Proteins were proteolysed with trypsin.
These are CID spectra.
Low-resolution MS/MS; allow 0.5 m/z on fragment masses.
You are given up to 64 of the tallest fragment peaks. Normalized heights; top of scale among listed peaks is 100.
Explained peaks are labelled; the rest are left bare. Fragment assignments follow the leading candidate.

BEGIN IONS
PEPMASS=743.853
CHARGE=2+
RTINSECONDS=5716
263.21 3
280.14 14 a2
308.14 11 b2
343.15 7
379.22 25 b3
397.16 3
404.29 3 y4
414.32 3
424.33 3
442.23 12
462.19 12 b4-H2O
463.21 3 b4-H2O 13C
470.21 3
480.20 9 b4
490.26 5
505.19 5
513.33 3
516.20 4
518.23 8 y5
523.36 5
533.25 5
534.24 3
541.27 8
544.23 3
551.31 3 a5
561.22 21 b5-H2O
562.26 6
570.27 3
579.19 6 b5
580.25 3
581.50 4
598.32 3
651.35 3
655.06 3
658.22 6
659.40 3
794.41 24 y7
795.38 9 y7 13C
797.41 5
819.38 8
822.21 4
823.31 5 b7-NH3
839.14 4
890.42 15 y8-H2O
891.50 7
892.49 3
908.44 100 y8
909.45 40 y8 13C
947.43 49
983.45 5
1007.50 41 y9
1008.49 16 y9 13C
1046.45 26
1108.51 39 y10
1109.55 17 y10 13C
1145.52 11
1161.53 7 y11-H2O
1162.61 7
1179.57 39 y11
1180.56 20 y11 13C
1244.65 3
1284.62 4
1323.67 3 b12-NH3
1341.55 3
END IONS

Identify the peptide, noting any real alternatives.
C[+57.0215]FATVNFENSAVK 0.99

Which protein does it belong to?
Electron transfer flavoprotein subunit alpha (B9G79_00055, A0A1Z3N3L6, Bdellovibrio bacteriovorus), residues 137 to 149.

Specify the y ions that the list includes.
y4, y5, y7, y8, y9, y10 and y11.